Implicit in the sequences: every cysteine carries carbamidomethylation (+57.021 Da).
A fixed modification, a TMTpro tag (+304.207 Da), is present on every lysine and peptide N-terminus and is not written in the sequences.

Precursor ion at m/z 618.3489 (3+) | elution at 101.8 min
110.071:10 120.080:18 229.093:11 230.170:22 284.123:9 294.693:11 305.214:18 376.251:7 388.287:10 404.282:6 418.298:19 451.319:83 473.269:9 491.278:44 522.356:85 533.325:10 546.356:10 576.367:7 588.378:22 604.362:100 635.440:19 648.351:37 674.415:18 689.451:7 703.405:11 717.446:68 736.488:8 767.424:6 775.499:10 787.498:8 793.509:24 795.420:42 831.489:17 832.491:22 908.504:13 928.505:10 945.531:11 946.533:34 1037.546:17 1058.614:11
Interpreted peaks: 451.319 -> y1+ +K | 588.378 -> y2+ +H | 294.693 -> y2++ | 703.405 -> y3+ +N(deam) | 945.531 -> y5+ +EL | 473.269 -> y5++ | 1058.614 -> y6+ +L | 418.298 -> b1+ +L | 533.325 -> b2+ +D | 648.351 -> b3+ +D | 795.420 -> b4+ +F | 908.504 -> b5+ +L | 1037.546 -> b6+ +E | 928.505 -> y5-NH3+ | 767.424 -> a4+ | 110.071 -> imm H | 120.080 -> imm F | 305.214 -> whole tag
Shortlist:
- LDDFLELN(deam)HK (prob. 99%)
Elemental formula: C72[13C]14H135N15[15N]4O25
Precursor error: +1.1 ppm
Explained intensity: 40%
Bonds covered: 9 of 9
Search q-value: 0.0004
Source protein: Ubiquitin-like domain-containing CTD phosphatase 1 (Ublcp1, Q8BGR9)
Location: 297-306
Taxon: Mus musculus
Observed mass: 1852.025 Da
Order not shown by the fragments: none

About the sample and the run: organism=Mus musculus. The sample: material: chondrocytes; extract: total protein (unenriched); fraction: 03. Digest: trypsin. Analysis was carried out on Orbitrap Fusion Lumos.